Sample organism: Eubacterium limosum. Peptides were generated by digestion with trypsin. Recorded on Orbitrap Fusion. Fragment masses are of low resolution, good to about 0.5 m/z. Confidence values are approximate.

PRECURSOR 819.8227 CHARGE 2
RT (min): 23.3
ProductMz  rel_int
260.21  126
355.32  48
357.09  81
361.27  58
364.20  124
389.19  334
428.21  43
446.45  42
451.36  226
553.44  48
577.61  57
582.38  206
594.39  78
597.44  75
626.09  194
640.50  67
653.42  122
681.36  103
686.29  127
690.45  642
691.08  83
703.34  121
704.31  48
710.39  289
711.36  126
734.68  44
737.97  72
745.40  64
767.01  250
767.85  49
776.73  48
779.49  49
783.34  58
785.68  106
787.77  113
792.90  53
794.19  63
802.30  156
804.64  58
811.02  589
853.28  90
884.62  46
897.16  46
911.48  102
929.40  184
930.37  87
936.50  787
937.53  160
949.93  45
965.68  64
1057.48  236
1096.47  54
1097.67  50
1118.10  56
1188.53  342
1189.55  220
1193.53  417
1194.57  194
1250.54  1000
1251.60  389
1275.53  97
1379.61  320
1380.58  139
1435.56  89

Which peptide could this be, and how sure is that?
C[+57.0215]VEGPC[+57.0215]PEGAMSC[+57.0215]GK
How sure: high, 99%

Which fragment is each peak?
364.20 y3 | 451.36 y4 | 582.38 y5 | 653.42 y6 | 710.39 y7 | 936.50 y9 | 1096.47 y10 | 1193.53 y11 | 597.44 y11^2 | 1250.54 y12 | 626.09 y12^2 | 1379.61 y13 | 690.45 y13^2 | 260.21 b2 | 389.19 b3 | 703.34 b6 | 929.40 b8 | 1057.48 b10 | 1188.53 b11 | 1275.53 b12 | 1435.56 b13 | 681.36 y13-18^2 | 428.21 b4-18 | 686.29 b6-17 | 783.34 b7-17 | 911.48 b8-18 | 361.27 a3 | 811.02 prec-18^2 | 704.31 b6+i | 711.36 y7+i | 930.37 b8+i | 937.53 y9+i | 1189.55 b11+i | 1194.57 y11+i | 1251.60 y12+i | 1380.58 y13+i